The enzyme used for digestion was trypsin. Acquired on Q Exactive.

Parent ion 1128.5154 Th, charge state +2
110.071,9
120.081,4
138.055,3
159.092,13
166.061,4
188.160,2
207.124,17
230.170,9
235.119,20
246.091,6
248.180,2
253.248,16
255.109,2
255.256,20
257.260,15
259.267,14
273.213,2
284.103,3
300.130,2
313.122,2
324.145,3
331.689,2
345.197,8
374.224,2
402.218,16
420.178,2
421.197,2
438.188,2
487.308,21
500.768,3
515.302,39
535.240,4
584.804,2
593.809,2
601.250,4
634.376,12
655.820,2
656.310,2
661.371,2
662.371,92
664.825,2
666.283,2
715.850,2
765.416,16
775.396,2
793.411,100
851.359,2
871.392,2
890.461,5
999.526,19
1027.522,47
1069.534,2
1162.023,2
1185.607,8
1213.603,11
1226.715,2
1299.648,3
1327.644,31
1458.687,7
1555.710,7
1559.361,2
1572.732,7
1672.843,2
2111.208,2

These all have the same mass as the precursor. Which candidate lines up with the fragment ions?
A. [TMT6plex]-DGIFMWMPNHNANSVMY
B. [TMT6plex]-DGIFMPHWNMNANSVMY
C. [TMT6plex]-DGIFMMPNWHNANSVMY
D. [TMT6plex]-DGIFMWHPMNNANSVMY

Answer: B

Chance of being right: 99%
Explained peaks:
imm H 110.071
imm F 120.081
imm W 159.092
internal PH-CO 207.124
tag ion 230.170
internal PH 235.119
internal NM 246.091
internal NAN 300.130
y(2)+ 313.122
internal HW 324.145
b(1)+ 345.197
a(2)+ 374.224
b(2)+ 402.218
internal PHW 421.197
internal HWN 438.188
a(3)+ 487.308
b(3)+ 515.302
internal PHWN 535.240
a(4)+ 634.376
b(4)+ 662.371
internal PHWNM 666.283
a(5)+ 765.416
b(5)-H2O+ 775.396
b(5)+ 793.411
b(6)+ 890.461
a(7)+ 999.526
b(7)+ 1027.522
a(8)+ 1185.607
b(8)+ 1213.603
a(9)+ 1299.648
b(9)+ 1327.644
b(10)+ 1458.687
b(11)-NH3+ 1555.710
b(11)+ 1572.732